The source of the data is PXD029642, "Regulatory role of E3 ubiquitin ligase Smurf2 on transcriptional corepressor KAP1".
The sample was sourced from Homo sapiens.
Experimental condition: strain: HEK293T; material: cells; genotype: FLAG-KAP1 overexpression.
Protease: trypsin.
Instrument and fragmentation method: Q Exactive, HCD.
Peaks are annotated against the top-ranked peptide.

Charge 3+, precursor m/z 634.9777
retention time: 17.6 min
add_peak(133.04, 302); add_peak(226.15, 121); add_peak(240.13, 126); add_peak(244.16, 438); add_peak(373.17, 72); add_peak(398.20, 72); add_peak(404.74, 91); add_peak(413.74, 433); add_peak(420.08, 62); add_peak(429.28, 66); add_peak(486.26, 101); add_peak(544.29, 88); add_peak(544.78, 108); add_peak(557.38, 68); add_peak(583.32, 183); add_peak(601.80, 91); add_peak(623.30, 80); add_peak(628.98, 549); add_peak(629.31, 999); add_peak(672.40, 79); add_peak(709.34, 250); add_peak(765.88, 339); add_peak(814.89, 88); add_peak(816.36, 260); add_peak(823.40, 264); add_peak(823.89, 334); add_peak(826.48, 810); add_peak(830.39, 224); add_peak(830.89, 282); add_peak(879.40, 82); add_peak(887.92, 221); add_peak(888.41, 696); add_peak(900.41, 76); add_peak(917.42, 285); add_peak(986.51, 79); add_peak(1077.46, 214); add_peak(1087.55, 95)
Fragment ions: 244.16 -> y2 +PK, 429.28 -> y4 +GK, 557.38 -> y5 +K, 672.40 -> y6 +D, 826.48 -> y8 +PG, 413.74 -> y8²⁺, 986.51 -> y9 +C(cam), 1087.55 -> y10 +T, 544.29 -> y10²⁺, 601.80 -> y11²⁺ +D, 709.34 -> y13²⁺ +SQ, 765.88 -> y14²⁺ +L, 823.40 -> y15²⁺ +D, 887.92 -> y16²⁺ +E, 373.17 -> b3 +KED, 486.26 -> b4 +L, 816.36 -> b7 +SQD, 917.42 -> b8 +T, 1077.46 -> b9 +C(cam), 830.39 -> b15²⁺, 226.15 -> y2-H2O, 404.74 -> y8-H2O²⁺, 814.89 -> y15-NH3²⁺, 879.40 -> y16-NH3²⁺, 240.13 -> b2-H2O, 900.41 -> b8-NH3, 628.98 -> precursor-H2O³⁺, 629.31 -> precursor-NH3³⁺, 398.20 -> PGDK internal, 583.32 -> PGDKGK internal, 133.04 -> imm. C(cam), 544.78 -> y10²⁺ M+1, 830.89 -> b15²⁺ M+1
Assignment: KEDLSQDTC(cam)PGDKGKPK (99%)
Mods: carbamidomethylation on C9; Elemental formula: C78H131N23O30S; Calculated mass: 1901.9153 Da; Precursor error: -2.1 ppm; Share of listed intensity explained: 87%; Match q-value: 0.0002; Protein's organism: Homo sapiens; Measured neutral mass: 1901.911 Da